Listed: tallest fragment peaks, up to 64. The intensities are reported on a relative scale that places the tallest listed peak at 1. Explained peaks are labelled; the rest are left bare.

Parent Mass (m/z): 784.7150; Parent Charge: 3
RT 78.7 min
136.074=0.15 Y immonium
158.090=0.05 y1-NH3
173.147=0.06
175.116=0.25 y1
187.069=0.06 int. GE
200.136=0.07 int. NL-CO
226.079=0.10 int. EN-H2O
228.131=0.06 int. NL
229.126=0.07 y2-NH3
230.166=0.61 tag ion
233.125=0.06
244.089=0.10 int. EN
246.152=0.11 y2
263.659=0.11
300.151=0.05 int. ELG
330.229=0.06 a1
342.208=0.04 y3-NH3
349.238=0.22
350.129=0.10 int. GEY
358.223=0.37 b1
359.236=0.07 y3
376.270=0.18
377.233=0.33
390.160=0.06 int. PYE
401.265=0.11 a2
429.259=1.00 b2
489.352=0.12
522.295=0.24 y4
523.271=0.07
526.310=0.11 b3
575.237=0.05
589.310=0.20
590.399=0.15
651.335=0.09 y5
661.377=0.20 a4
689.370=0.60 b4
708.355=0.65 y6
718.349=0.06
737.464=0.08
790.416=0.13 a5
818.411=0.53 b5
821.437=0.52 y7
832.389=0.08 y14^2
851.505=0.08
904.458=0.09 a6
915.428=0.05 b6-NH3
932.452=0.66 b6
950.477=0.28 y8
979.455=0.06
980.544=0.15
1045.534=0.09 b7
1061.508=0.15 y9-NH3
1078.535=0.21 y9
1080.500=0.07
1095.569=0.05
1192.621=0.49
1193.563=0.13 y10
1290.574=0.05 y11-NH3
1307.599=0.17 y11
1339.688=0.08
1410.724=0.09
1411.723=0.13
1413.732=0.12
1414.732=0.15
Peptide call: [+229.1629]-QAPYENLNDQELGEYLAR 99%
Molecular formula: C100[13C]4H159N26[15N]O35
Calculated mass: 2351.1596 Da
Precursor error: -15.5 ppm
Matched intensity: 73%
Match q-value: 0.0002
Protein match: Secretogranin-2 (Scg2, Q03517)
Residues: 493-510
Protein's organism: Mus musculus
Precursor neutral mass: 2351.123 Da
Order taken from the database: none
Likely interfering peptide: [+229.1629]-FPDENFTLK[+229.1629] (2+), giving 376.27 is y1; 489.35 is y2; 589.31 is b3; 590.40 is y3; 718.35 is b4; 737.46 is y4; 851.51 is y5; 979.46 is b6; 980.54 is y6; 1080.50 is b7; 1095.57 is y7; 1192.62 is y8

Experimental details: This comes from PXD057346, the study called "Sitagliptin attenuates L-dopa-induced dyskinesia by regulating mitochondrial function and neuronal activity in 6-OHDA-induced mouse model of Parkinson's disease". Species of origin: Mus musculus. Striatal proteins digested on S-Trap with trypsin/LysC, TMT 11-plex labelled, pooled, high-pH reversed-phase fractionated into 24 fractions; nanoLC on C18 with Orbitrap Exploris 240 plus FAIMS Pro (CV -45/-60), HCD MS/MS. The digesting enzyme was trypsin. The spectra come from Orbitrap Exploris 240, and fragmentation was by HCD.